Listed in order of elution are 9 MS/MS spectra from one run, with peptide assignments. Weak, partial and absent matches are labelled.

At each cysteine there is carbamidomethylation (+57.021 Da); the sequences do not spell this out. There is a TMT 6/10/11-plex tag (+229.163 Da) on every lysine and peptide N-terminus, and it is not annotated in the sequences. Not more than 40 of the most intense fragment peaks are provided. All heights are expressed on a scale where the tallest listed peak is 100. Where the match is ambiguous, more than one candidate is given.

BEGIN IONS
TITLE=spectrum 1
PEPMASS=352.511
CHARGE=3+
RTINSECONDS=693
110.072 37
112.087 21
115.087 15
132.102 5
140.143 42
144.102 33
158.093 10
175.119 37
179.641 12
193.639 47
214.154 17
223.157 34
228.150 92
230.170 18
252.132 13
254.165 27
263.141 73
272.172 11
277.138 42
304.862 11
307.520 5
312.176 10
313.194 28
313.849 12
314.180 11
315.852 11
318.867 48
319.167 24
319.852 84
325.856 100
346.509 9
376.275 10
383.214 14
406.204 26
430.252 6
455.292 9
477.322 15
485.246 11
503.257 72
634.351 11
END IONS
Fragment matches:
ion	m/z
imm(R-NH3)	112.087
y1-NH3	158.093
y1	175.119
b1++	193.639
b2-H3PO4++	228.150
tag ion	230.170
y5++	252.132
b2++	277.138
precursor-H3PO4+++	319.852
precursor-H2O+++	346.509
y4	406.204
b2-H3PO4	455.292
y5-H2O	485.246
y5	503.257
Assignment: RS[Phospho]PSGSR [probable]
Explained intensity: 44%
Bonds covered: 4 of 6
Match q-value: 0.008
Order not shown by the fragments: S4-S6

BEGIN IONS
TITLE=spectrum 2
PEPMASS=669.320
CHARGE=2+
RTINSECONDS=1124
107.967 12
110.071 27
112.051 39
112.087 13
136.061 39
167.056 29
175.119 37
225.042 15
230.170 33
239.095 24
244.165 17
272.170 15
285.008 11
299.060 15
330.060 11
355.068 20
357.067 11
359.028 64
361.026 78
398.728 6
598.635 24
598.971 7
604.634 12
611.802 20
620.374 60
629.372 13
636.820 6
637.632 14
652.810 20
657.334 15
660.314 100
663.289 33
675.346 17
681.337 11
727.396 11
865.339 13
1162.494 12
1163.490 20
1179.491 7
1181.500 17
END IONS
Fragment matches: none made
Assignment: no confident match

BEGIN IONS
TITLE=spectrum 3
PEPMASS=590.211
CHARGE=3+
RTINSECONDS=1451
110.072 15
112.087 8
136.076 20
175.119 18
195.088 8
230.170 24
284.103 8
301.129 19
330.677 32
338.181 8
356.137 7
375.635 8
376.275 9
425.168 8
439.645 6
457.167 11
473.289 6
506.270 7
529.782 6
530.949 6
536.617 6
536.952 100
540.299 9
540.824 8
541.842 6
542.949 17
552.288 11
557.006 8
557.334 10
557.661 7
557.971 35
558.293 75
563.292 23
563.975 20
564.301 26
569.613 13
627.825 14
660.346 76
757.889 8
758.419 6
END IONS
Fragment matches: none made
Assignment: not identified

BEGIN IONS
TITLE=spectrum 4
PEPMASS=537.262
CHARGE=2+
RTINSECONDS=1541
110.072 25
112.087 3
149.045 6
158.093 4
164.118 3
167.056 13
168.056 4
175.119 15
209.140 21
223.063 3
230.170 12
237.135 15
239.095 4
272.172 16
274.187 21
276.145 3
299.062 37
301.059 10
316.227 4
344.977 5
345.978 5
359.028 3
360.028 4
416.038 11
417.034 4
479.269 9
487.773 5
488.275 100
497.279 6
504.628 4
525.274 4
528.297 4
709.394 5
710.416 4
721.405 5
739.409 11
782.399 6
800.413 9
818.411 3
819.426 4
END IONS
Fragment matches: none made
Assignment: none found

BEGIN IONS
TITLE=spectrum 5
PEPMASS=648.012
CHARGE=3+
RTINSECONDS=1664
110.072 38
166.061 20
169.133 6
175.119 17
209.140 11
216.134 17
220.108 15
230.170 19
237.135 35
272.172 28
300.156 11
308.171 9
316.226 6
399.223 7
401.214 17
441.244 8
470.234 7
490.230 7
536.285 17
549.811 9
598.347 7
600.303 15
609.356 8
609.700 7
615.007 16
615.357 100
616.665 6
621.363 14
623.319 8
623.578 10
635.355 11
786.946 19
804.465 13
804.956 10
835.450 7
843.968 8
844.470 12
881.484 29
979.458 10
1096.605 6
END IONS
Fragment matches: none made
Assignment: no reliable match

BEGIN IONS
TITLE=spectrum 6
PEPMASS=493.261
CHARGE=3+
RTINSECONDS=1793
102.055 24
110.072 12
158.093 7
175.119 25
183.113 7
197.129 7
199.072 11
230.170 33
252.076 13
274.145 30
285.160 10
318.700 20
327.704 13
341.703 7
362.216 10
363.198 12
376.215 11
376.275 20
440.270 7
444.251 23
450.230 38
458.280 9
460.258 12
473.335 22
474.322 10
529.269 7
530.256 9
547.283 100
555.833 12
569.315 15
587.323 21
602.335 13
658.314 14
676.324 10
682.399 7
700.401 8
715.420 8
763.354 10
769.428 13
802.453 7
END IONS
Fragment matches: none made
Assignment: unassigned

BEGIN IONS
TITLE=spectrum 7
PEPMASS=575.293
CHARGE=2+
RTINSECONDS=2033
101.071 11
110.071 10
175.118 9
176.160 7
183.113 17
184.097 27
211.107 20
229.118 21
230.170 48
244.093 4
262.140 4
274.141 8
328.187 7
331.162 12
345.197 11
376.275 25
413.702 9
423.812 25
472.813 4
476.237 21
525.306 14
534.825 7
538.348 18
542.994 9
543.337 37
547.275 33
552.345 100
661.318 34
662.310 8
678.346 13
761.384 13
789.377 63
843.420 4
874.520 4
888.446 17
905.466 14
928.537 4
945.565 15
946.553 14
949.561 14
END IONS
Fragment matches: none made
Assignment: no reliable match

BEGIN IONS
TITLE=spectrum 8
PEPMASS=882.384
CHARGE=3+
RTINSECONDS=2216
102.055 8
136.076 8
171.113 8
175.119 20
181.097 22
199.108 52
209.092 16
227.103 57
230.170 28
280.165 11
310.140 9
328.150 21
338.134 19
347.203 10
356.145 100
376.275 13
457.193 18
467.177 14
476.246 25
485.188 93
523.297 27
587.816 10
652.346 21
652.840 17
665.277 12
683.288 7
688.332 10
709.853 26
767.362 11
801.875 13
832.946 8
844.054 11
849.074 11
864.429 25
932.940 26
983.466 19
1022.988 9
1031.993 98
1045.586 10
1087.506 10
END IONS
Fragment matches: none made
Assignment: no peptide assigned

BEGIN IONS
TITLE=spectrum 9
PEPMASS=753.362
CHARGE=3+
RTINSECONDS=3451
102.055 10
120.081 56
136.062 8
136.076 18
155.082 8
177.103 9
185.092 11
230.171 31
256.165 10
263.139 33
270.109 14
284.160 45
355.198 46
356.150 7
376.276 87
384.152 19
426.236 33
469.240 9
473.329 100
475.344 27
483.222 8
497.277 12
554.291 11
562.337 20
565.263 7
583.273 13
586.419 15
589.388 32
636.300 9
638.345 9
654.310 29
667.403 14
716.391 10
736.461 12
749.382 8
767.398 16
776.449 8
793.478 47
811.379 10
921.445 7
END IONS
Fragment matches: none made
Assignment: not identified

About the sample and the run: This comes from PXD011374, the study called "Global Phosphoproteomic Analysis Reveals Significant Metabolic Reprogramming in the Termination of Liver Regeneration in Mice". Species sampled: Mus musculus. The sample: material: liver; extract: phosphopeptides (IMAC enrichment). The enzyme used for digestion was trypsin. Fragmentation by HCD; spectra measured on Q Exactive Plus.